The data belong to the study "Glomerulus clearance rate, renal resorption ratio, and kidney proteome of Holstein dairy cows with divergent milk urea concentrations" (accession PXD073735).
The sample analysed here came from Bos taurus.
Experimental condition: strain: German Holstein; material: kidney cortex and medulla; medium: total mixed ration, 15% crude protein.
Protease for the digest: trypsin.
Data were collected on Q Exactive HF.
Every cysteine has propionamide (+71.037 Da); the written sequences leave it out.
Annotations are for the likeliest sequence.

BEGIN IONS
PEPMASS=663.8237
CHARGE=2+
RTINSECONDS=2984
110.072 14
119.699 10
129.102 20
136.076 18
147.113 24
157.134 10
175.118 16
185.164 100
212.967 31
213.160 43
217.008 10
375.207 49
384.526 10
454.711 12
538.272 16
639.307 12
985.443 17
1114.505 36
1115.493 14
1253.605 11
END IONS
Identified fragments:
m/z 147.113: y1
m/z 375.207: y3
m/z 538.272: y4
m/z 639.307: y5
m/z 985.443: y8
m/z 1114.505: y9
m/z 213.160: b2
m/z 129.102: y1-H2O
m/z 185.164: a2
m/z 136.076: immonium Y
First choice: LVETNMTYPMK
Assignment confidence: 99%
Close rivals: none close
Chemical formula: C58H95N13O18S2
Calculated monoisotopic mass: 1325.6359 Da
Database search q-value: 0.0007